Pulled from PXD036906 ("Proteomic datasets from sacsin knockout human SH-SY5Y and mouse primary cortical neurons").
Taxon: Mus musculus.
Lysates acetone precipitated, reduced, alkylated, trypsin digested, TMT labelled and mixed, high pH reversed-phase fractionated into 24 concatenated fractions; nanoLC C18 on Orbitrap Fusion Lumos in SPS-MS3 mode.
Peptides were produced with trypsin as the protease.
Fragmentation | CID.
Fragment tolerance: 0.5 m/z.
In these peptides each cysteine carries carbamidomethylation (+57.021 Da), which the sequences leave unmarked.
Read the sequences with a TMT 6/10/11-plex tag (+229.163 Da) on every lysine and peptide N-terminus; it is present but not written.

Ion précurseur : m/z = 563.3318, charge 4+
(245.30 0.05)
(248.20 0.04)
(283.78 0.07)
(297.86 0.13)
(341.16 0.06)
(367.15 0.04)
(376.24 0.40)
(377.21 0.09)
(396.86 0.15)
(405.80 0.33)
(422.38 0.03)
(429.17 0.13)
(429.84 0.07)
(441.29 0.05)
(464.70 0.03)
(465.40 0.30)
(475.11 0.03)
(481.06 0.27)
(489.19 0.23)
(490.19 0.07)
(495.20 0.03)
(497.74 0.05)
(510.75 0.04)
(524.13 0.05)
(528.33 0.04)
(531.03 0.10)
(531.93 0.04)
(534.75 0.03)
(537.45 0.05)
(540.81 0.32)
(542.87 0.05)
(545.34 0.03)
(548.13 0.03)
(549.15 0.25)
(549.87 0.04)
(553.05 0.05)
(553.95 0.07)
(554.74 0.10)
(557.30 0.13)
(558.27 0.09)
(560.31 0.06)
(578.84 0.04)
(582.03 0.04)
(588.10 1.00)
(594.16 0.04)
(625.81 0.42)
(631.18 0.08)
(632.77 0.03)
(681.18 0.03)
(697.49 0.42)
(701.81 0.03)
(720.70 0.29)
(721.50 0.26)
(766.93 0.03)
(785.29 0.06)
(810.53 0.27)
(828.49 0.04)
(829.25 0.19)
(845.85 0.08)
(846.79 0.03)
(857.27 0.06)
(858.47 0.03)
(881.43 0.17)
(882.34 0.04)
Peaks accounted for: 588.10 [b12+++], 625.81 [b13+++], 697.49 [b8++], 376.24 [y1+], 405.80 [b5++], 540.81 [b10+++], 465.40 [b8+++], 720.70 [y9++], 481.06 [y9+++], 810.53 [b10++ or b5+], 489.19 [y2+], 829.25 [y11++], 881.43 [b12++], 429.17 [y6++], 297.86 [b3++], 377.21 [y1+ isotope], 845.85 [b11++], 490.19 [y2+ isotope], 560.31 [y3+], 594.16 [b3+], 367.15 [b1+], 495.20 [b2+], 681.18 [b4+]
Leading candidate: HQVSEPKEPEAAIK (0.99)
Precursor error: -0.3 ppm | Neutral mass: 2249.298 Da | Residues whose order the peaks leave open: P6-E8, P9-E10